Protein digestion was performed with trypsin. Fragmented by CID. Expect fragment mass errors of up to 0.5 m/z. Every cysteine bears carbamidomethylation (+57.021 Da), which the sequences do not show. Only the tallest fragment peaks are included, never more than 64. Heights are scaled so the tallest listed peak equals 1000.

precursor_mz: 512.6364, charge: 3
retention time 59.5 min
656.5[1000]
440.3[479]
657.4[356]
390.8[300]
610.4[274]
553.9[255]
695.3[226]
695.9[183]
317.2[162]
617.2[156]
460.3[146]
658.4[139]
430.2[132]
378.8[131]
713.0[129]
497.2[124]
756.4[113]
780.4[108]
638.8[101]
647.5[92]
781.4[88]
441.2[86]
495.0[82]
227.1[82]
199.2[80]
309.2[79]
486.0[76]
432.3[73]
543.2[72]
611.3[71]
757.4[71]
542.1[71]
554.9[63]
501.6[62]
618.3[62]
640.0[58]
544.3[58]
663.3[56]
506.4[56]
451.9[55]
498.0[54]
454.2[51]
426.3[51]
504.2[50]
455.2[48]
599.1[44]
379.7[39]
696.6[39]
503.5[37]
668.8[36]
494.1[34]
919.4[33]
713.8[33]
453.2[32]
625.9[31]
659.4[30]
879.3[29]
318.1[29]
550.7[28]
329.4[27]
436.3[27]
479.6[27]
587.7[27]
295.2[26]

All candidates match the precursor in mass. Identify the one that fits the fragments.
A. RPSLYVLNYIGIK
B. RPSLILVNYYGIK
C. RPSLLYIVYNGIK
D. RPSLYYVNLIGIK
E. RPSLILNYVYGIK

Candidate D, RPSLYYVNLIGIK. How many b and y ions does each candidate match? 12 for A, 8 for B, 6 for C, 22 for D and 7 for E.

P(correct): 0.99
Peak labels: {"317.2": "y3+", "378.8": "y7++", "390.8": "b6++", "430.2": "y4+", "440.3": "b7++", "454.2": "b4+", "460.3": "y8++", "497.2": "b8++", "553.9": "b9++", "610.4": "b10++", "617.2": "b5+", "618.3": "b5+ iso1", "638.8": "b11++", "695.3": "b12++", "756.4": "y7+", "757.4": "y7+ iso1", "780.4": "b6+", "879.3": "b7+", "919.4": "y8+"}